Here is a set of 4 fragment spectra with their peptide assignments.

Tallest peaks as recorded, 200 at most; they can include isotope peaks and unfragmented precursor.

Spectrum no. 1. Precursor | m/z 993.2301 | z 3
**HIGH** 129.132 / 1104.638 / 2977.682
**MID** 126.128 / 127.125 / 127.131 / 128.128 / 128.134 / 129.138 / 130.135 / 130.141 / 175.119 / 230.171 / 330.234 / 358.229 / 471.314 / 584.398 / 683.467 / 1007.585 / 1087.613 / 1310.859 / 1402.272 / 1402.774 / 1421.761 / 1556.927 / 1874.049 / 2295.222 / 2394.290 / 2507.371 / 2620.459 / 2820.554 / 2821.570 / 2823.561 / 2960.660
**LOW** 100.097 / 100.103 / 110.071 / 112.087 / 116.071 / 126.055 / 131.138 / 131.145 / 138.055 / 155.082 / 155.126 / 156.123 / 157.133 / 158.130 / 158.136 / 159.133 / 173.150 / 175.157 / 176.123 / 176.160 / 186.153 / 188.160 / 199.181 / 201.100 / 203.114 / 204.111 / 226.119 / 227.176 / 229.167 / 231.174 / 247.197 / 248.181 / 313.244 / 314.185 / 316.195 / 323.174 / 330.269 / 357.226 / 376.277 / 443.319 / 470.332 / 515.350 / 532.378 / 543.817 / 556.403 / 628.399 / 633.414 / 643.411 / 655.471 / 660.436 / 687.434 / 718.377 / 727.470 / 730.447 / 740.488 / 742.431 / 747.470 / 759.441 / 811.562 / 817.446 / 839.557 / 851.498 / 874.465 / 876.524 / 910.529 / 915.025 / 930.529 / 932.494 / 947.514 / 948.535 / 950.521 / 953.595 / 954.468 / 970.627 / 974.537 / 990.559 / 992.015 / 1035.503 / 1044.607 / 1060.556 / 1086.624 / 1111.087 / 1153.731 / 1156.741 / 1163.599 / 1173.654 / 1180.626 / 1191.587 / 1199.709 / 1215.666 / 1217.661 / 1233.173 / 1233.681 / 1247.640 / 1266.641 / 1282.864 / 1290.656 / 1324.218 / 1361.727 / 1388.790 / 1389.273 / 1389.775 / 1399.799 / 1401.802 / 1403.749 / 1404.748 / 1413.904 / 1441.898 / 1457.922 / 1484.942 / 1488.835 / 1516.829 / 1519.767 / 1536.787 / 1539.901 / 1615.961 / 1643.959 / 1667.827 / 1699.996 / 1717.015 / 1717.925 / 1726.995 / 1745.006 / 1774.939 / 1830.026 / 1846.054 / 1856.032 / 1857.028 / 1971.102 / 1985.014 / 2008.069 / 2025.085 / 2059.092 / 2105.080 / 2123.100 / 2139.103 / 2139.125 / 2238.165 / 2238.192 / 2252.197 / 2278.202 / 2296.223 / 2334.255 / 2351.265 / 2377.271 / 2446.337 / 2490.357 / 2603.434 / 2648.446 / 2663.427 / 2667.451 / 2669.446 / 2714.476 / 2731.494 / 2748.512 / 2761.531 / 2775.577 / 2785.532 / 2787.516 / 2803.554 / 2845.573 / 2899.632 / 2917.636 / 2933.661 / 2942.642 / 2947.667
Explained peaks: 175.119 [y1+ +R] | 532.378 [y2+ +K[TMT6plex]] | 660.436 [y3+ +Q] | 747.470 [y4+ +S] | 910.529 [y5+ +Y] | 1007.585 [y6+ +P] | 1104.638 [y7+ +P] | 1233.681 [y8+ +E] | 1421.761 [y10+ +ST] | 1536.787 [y11+ +D] | 1667.827 [y12+ +M] | 2025.085 [y13+ +K[TMT6plex]] | 2139.125 [y14+ +N] | 2238.192 [y15+ +V] | 2295.222 [y16+ +G] | 2394.290 [y17+ +V] | 2507.371 [y18+ +I] | 2620.459 [y19+ +L] | 358.229 [b1+ +[TMT6plex]-Q] | 471.314 [b2+ +L] | 584.398 [b3+ +I] | 683.467 [b4+ +V] | 740.488 [b5+ +G] | 839.557 [b6+ +V] | 953.595 [b7+ +N] | 1310.859 [b8+ +K[TMT6plex]] | 1441.898 [b9+ +M] | 1556.927 [b10+ +D] | 1643.959 [b11+ +S] | 1745.006 [b12+ +T] | 1874.049 [b13+ +E] | 1971.102 [b14+ +P] | 2803.554 [b19+] | 515.350 [y2-NH3+] | 643.411 [y3-NH3+] | 730.447 [y4-NH3+] | 990.559 [y6-NH3+] | 1086.624 [y7-H2O+] | 1087.613 [y7-NH3+] | 543.817 [y7-H2O++] | 1215.666 [y8-H2O+] | 1403.749 [y10-H2O+] | 1519.767 [y11-NH3+] | 2008.069 [y13-NH3+] | 1111.087 [y15-NH3++] | 2278.202 [y16-NH3+] | 2377.271 [y17-NH3+] | 2490.357 [y18-NH3+] | 2603.434 [y19-NH3+] | 1539.901 [b10-NH3+] | 1726.995 [b12-H2O+] | 1856.032 [b13-H2O+] | 330.234 [a1+] | 443.319 [a2+] | 556.403 [a3+] | 655.471 [a4+] | 811.562 [a6+] | 1282.864 [a8+] | 1413.904 [a9+] | 1615.961 [a11+] | 1717.015 [a12+] | 1846.054 [a13+] | 2775.577 [a19+] | 2977.682 [parent+] | 199.181 [LI-CO internal] | 227.176 [LI internal] | 628.399 [GVNK[TMT6plex] internal] | 718.377 [NK[TMT6plex]MD internal] | 930.529 [PPYSQK[TMT6plex] internal] | 112.087 [immonium R-NH3] | 230.171 [cleaved tag] | 126.128 [reporter] | 127.125 [reporter] | 127.131 [reporter] | 128.128 [reporter] | 128.134 [reporter] | 129.132 [reporter] | 129.138 [reporter] | 130.135 [reporter] | 130.141 [reporter] | 131.138 [reporter] | 131.145 [reporter] | 176.123 [y1+ 13C] | 231.174 [cleaved tag 13C] | 1857.028 [b13-H2O+ 13C] | 2296.223 [y16+ 13C]
Best hit: [TMT6plex]-QLIVGVNK[TMT6plex]MDSTEPPYSQK[TMT6plex]R
Estimated probability: 99%
Mods: a TMT 6/10/11-plex tag on the N-terminus, a TMT 6/10/11-plex tag on K8 and a TMT 6/10/11-plex tag on K19 | Precursor error: +0.3 ppm | Cleavages seen: 19 of 19 | Observed mass: 2976.668 Da

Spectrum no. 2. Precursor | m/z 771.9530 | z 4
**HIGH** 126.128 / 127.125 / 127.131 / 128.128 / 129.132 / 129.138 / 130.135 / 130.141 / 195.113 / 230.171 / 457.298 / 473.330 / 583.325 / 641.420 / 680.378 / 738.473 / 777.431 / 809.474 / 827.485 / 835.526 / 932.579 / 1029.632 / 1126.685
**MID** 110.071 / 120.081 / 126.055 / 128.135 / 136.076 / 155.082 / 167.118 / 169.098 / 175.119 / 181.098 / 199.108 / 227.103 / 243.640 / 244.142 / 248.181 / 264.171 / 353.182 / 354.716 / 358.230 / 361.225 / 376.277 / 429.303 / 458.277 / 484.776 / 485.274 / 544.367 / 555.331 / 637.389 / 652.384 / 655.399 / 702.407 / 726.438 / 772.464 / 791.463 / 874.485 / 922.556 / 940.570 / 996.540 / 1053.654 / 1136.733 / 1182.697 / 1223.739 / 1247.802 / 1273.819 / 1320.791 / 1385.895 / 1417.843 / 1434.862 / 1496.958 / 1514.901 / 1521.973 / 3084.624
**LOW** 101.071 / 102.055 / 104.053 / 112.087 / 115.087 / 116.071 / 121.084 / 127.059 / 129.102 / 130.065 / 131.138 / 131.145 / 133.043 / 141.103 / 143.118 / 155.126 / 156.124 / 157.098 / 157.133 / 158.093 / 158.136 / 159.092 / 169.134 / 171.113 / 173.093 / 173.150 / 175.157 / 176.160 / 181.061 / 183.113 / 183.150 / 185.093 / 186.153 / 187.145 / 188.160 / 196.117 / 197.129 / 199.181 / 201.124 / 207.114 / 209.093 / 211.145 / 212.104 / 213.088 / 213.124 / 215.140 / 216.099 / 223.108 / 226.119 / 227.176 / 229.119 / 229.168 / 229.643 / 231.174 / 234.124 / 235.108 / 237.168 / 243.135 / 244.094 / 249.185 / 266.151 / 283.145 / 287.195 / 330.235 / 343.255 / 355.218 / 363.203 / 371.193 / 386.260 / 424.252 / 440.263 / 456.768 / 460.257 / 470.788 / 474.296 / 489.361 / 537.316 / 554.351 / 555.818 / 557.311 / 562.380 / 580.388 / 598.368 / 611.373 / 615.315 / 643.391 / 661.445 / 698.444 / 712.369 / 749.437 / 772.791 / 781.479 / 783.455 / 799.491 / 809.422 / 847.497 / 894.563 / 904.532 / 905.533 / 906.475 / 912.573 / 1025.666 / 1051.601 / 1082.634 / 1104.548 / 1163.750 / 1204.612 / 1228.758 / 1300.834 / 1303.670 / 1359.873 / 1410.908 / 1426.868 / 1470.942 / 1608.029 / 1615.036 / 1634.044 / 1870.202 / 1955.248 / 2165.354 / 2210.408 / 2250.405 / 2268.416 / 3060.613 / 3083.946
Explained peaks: 376.277 [y1+ +K[TMT6plex]] | 473.330 [y2+ +P] | 237.168 [y2++] | 544.367 [y3+ +A] | 641.420 [y4+ +P] | 738.473 [y5+ +P] | 835.526 [y6+ +P] | 932.579 [y7+ +P] | 1029.632 [y8+ +P] | 1126.685 [y9+ +P] | 1223.739 [y10+ +P] | 1320.791 [y11+ +P] | 1417.843 [y12+ +P] | 1514.901 [y13+ +P] | 287.195 [b1+ +[TMT6plex]-G] | 358.230 [b2+ +A] | 457.298 [b3+ +V] | 554.351 [b4+ +P] | 655.399 [b5+ +T] | 726.438 [b6+ +A] | 827.485 [b7+ +T] | 940.570 [b8+ +I] | 1053.654 [b9+ +I] | 1182.697 [b10+ +E] | 264.171 [y3-NH3++] | 361.225 [y5-NH3++] | 458.277 [y7-NH3++] | 555.331 [y9-NH3++] | 652.384 [y11-NH3++] | 749.437 [y13-NH3++] | 637.389 [b5-H2O+] | 809.474 [b7-H2O+] | 922.556 [b8-H2O+] | 330.235 [a2+] | 429.303 [a3+] | 698.444 [a6+] | 799.491 [a7+] | 912.573 [a8+] | 1025.666 [a9+] | 141.103 [PA-CO internal] | 143.118 [AV-CO internal] | 155.082 [TA-H2O internal] | 167.118 [PP-CO internal] | 169.098 [PA internal] | 169.134 [VP-CO internal] | 171.113 [AV internal] | 173.093 [TA internal] | 181.098 [PT-H2O internal] | 187.145 [TI-CO internal] | 195.113 [PP internal] | 197.129 [VP internal] | 199.108 [PT internal] | 199.181 [II-CO internal] | 209.093 [EP-H2O internal] | 215.140 [TI internal] | 227.103 [EP internal] | 227.176 [II internal] | 243.135 [IE internal] | 266.151 [PPA internal] | 363.203 [PPPA internal] | 371.193 [PTAT internal] | 460.257 [PPPPA internal] | 557.311 [PPPPPA internal] | 583.325 [PPPPPP internal] | 102.055 [immonium E] | 230.171 [cleaved tag] | 126.128 [reporter] | 127.125 [reporter] | 127.131 [reporter] | 128.128 [reporter] | 128.135 [reporter] | 129.132 [reporter] | 129.138 [reporter] | 130.135 [reporter] | 130.141 [reporter] | 131.138 [reporter] | 131.145 [reporter] | 196.117 [PP internal 13C] | 231.174 [cleaved tag 13C]
Best hit: [TMT6plex]-GAVPTATIIEPPPPPPPPPPPPPPAPK[TMT6plex]
Estimated probability: 99%
Mods: a TMT 6/10/11-plex tag on the N-terminus and a TMT 6/10/11-plex tag on K27 | Precursor error: -0.0 ppm | Cleavages seen: 23 of 26 | Observed mass: 3083.783 Da

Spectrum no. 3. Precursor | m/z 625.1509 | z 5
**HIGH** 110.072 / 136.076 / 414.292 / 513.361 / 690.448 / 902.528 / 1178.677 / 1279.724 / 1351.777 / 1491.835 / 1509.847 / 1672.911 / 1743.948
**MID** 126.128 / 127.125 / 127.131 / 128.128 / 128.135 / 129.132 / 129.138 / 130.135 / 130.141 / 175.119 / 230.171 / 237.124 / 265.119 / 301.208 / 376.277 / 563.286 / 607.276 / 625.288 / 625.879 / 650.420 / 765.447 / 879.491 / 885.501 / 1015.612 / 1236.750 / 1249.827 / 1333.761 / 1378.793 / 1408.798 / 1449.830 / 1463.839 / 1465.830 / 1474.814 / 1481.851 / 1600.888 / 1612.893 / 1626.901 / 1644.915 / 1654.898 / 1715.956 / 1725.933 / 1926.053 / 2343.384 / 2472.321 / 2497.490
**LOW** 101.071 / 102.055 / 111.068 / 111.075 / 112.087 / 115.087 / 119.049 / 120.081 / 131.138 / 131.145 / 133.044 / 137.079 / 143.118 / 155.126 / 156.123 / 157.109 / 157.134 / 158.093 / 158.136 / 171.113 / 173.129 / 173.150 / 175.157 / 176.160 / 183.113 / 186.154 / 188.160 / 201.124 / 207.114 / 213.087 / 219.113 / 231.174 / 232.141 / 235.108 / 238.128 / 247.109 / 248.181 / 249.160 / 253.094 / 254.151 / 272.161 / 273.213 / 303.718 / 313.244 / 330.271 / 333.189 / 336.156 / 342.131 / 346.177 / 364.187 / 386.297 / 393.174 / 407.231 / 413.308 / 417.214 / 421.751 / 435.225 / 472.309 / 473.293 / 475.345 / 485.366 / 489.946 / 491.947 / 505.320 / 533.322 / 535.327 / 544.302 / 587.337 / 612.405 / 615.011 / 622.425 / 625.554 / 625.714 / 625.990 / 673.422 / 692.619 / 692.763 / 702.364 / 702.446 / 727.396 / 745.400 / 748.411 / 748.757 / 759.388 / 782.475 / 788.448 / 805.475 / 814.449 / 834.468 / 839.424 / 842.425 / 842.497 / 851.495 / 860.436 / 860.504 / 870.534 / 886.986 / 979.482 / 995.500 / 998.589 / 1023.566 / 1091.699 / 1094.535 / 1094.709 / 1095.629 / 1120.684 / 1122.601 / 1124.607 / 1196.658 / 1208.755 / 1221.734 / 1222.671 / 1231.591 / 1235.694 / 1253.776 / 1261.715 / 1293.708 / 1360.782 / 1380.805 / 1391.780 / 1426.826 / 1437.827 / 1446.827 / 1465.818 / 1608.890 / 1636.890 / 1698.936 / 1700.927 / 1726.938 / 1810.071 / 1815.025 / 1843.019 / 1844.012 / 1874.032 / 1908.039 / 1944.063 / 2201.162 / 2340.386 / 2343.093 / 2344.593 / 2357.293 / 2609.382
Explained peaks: 175.119 [y1+ +R] | 232.141 [y2+ +G] | 333.189 [y3+ +T] | 690.448 [y4+ +K[TMT6plex]] | 805.475 [y5+ +D] | 902.528 [y6+ +P] | 1015.612 [y7+ +I] | 1178.677 [y8+ +Y] | 1279.724 [y9+ +T] | 1378.793 [y10+ +V] | 1449.830 [y11+ +A] | 1612.893 [y12+ +Y] | 2357.293 [y17+] | 2472.321 [y18+ +D] | 2609.382 [y19+ +H] | 301.208 [b1+ +[TMT6plex]-A] | 414.292 [b2+ +I] | 513.361 [b3+ +V] | 650.420 [b4+ +H] | 765.447 [b5+ +D] | 879.491 [b6+ +N] | 1236.750 [b7+ +K[TMT6plex]] | 1351.777 [b8+ +D] | 1408.798 [b9+ +G] | 1509.847 [b10+ +T] | 1672.911 [b11+ +Y] | 1743.948 [b12+ +A] | 1843.019 [b13+ +V] | 615.011 [b13+++] | 1944.063 [b14+ +T] | 157.109 [y1-H2O+] | 158.093 [y1-NH3+] | 673.422 [y4-NH3+] | 788.448 [y5-NH3+] | 885.501 [y6-NH3+] | 998.589 [y7-NH3+] | 1261.715 [y9-H2O+] | 1360.782 [y10-H2O+] | 1333.761 [b8-H2O+] | 1391.780 [b9-NH3+] | 1491.835 [b10-H2O+] | 1654.898 [b11-H2O+] | 1725.933 [b12-H2O+] | 1926.053 [b14-H2O+] | 273.213 [a1+] | 386.297 [a2+] | 485.366 [a3+] | 622.425 [a4+] | 851.495 [a6+] | 1208.755 [a7+] | 1380.805 [a9+] | 1481.851 [a10+] | 1644.915 [a11+] | 1715.956 [a12+] | 1815.025 [a13+] | 143.118 [AV-CO internal] | 171.113 [AV internal] | 173.129 [VT-CO internal] | 183.113 [VT-H2O internal] | 201.124 [VT internal] | 207.114 [YA-CO internal] | 213.087 [PD internal] | 235.108 [YA internal] | 237.124 [TY-CO internal] | 247.109 [TY-H2O internal] | 253.094 [HD internal] | 254.151 [AVT-H2O internal] | 265.119 [TY internal] | 272.161 [AVT internal] | 336.156 [TYA internal] | 346.177 [VTY-H2O internal] | 364.187 [VTY internal] | 435.225 [TYAV internal] | 472.309 [NK[TMT6plex] internal] | 473.293 [K[TMT6plex]D internal] | 587.337 [DNK[TMT6plex] internal] | 702.364 [DNK[TMT6plex]D internal] | 110.072 [immonium H] | 112.087 [immonium R-NH3] | 136.076 [immonium Y] | 230.171 [cleaved tag] | 126.128 [reporter] | 127.125 [reporter] | 127.131 [reporter] | 128.128 [reporter] | 128.135 [reporter] | 129.132 [reporter] | 129.138 [reporter] | 130.135 [reporter] | 130.141 [reporter] | 131.138 [reporter] | 131.145 [reporter] | 111.075 [immonium H 13C] | 137.079 [immonium Y 13C] | 231.174 [cleaved tag 13C] | 238.128 [TY-CO internal 13C] | 1726.938 [b12-H2O+ 13C] | 1844.012 [b13+ 13C]
Best hit: [TMT6plex]-AIVHDNK[TMT6plex]DGTYAVTYIPDK[TMT6plex]TGR
Estimated probability: 99%
Mods: a TMT 6/10/11-plex tag on the N-terminus, a TMT 6/10/11-plex tag on K7 and a TMT 6/10/11-plex tag on K19 | Precursor error: +0.2 ppm | Cleavages seen: 21 of 21 | Observed mass: 3120.718 Da

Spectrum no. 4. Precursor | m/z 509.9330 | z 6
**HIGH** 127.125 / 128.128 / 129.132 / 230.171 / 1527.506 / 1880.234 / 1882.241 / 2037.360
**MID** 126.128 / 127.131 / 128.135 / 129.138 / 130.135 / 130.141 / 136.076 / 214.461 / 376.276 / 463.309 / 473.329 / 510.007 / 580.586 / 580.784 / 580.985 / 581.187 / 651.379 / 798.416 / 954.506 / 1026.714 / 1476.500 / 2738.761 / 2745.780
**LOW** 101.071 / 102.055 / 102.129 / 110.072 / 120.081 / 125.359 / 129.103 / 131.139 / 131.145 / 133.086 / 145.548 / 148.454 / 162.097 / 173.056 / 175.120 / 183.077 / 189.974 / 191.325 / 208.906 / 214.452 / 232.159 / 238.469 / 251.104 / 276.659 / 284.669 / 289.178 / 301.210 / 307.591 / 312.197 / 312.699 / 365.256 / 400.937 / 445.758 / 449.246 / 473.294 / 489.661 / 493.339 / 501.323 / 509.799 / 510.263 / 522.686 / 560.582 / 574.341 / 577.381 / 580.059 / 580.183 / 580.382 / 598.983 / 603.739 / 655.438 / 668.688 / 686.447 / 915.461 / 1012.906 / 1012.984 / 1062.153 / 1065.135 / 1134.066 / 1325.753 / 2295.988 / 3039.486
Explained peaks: 376.276 [y1+ +K[TMT6plex]] | 463.309 [y2+ +S] | 232.159 [y2++] | 276.659 [b3++ +[TMT6plex]-HQG] | 651.379 [b4+ +V] | 798.416 [b5+ +M[Oxidation]] | 449.246 [b6++ +V] | 954.506 [b7+ +G] | 574.341 [y3-NH3+] | 101.071 [immonium Q] | 102.055 [immonium E] | 110.072 [immonium H] | 136.076 [immonium Y] | 230.171 [cleaved tag] | 126.128 [reporter] | 127.125 [reporter] | 127.131 [reporter] | 128.128 [reporter] | 128.135 [reporter] | 129.132 [reporter] | 129.138 [reporter] | 130.135 [reporter] | 130.141 [reporter] | 131.139 [reporter] | 131.145 [reporter]
Best hit: [TMT6plex]-HQGVM[Oxidation]VGMGQK[TMT6plex]DSYVGDEAQSK[TMT6plex]
Estimated probability: 90%
Mods: a TMT 6/10/11-plex tag on the N-terminus, oxidation on M5, a TMT 6/10/11-plex tag on K11 and a TMT 6/10/11-plex tag on K22 | Precursor error: +0.8 ppm | Cleavages seen: 7 of 21 | Observed mass: 3053.554 Da

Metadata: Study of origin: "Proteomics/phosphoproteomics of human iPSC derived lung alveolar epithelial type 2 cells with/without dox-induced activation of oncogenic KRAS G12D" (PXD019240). Sample source (organism): Homo sapiens. Digestion: trypsin. Mass spectrometer: Q Exactive HF-X. Fragment peaks have been charge-reduced to 1+ wherever their charge could be determined.